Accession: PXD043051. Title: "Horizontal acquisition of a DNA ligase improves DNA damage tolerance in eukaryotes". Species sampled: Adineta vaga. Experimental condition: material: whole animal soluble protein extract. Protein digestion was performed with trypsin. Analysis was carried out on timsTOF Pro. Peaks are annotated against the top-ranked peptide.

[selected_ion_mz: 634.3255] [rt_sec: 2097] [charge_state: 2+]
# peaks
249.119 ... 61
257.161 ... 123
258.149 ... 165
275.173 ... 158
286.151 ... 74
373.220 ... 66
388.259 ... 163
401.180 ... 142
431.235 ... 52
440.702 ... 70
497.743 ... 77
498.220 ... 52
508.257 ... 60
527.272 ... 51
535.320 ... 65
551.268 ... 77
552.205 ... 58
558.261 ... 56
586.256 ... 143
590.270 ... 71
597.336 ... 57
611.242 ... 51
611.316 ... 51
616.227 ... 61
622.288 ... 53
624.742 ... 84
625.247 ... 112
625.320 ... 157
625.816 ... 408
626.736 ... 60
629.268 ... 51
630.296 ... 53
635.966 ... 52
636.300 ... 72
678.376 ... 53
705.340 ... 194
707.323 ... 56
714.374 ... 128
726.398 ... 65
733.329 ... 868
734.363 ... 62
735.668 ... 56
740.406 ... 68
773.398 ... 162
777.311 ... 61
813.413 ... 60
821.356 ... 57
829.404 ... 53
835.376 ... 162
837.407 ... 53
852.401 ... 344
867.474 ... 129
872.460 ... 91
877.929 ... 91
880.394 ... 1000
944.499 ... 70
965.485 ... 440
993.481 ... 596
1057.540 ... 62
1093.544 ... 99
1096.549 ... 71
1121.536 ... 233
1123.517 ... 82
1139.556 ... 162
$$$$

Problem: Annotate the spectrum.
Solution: 257.161 = y2-H2O; 258.149 = y2-NH3; 275.173 = y2; 286.151 = b2; 388.259 = y3; 401.180 = b3; 440.702 = b8++; 535.320 = y4; 558.261 = a6; 586.256 = b6; 625.320 = precursor-H2O++; 625.816 = precursor-NH3++; 733.329 = b7; 852.401 = a8; 867.474 = y8; 880.394 = b8; 965.485 = y9-NH3; 993.481 = b9; 1093.544 = y10-H2O; 1121.536 = b10

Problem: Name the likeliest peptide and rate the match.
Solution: REDGGAFFLQK (0.99)

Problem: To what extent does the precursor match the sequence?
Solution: Error in ppm: +0.6 (calculated m/z 634.3251).

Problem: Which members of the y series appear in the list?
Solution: y2, y3, y4 and y8.